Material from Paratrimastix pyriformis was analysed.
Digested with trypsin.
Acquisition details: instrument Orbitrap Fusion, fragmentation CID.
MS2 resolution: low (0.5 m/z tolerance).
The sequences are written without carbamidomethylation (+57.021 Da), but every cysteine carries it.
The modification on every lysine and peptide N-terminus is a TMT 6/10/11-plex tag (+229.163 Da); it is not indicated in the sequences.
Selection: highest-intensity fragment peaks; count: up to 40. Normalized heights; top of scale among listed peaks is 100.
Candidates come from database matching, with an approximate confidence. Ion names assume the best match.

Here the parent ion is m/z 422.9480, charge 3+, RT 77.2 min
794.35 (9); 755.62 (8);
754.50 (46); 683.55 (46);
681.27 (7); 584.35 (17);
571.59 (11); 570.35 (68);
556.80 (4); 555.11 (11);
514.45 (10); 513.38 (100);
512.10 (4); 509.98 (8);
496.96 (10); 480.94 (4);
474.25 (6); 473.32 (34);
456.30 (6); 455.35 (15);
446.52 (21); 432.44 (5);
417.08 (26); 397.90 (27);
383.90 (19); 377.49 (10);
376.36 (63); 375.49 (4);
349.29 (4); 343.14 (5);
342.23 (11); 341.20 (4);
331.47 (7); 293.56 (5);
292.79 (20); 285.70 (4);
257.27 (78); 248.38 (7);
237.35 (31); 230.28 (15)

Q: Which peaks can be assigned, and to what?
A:
| m/z | ion |
|---|---|
| 257.27 | y2²⁺ |
| 292.79 | y3²⁺ |
| 342.23 | b4²⁺ |
| 349.29 | y4²⁺ |
| 376.36 | y1 |
| 377.49 | y1 13C |
| 417.08 | precursor-H2O³⁺ |
| 446.52 | b6²⁺ |
| 513.38 | y2 |
| 514.45 | y2 13C |
| 570.35 | b3 |
| 584.35 | y3 |
| 683.55 | b4 |
| 754.50 | b5 |
| 755.62 | b5 13C |

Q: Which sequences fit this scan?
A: LINIAHK, 0.99

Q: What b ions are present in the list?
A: b3, b4, b5 and b6.

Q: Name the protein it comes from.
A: Lysosomal alpha-mannosidase (PAPYR_630, A0ABQ8UYI2), residues 571 to 577.

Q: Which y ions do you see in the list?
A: y1, y2, y3 and y4.

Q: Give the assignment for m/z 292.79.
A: At m/z 292.79: y3²⁺, corresponding to the last 3 residues (AHK), charge 2+.